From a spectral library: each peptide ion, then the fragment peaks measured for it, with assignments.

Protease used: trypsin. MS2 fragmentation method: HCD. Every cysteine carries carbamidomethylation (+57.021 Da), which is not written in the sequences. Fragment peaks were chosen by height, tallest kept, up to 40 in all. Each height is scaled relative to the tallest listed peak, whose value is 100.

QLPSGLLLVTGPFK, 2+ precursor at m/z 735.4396
110.0713  13,
120.0807  30 (F immonium),
127.0863  12 (int. GP-CO),
129.0656  27,
129.1020  22 (y_1-H2O),
136.0754  17,
141.0655  19,
147.1125  15 (y_1),
152.1066  8,
155.0811  9 (int. GP),
157.0968  20 (int. PS-CO),
169.1330  19,
175.1186  12,
185.0916  15 (int. PS),
196.1440  63,
197.1281  80,
199.1798  9 (int. LL-CO),
200.1387  8,
214.1544  100 (a_2),
217.1328  9,
224.1026  20 (int. PSG-H2O),
224.1383  20 (b_2-H2O),
227.1746  8 (int. LL),
242.1129  27 (int. PSG),
242.1493  11 (b_2),
284.1957  8 (int. GLL),
327.2018  25,
355.1966  25 (int. LPSG),
391.2341  19 (y_3),
440.2860  10,
448.2582  27 (y_4),
468.2806  21 (int. PSGLL),
549.3016  43 (y_5),
581.3649  16 (int. PSGLLL),
648.3705  21 (y_6),
761.4550  19 (y_7),
874.5377  16 (y_8),
1044.6425  10 (y_10),
1131.6752  12 (y_11),
1228.7274  21 (y_12)
Confidence in the match: 0.99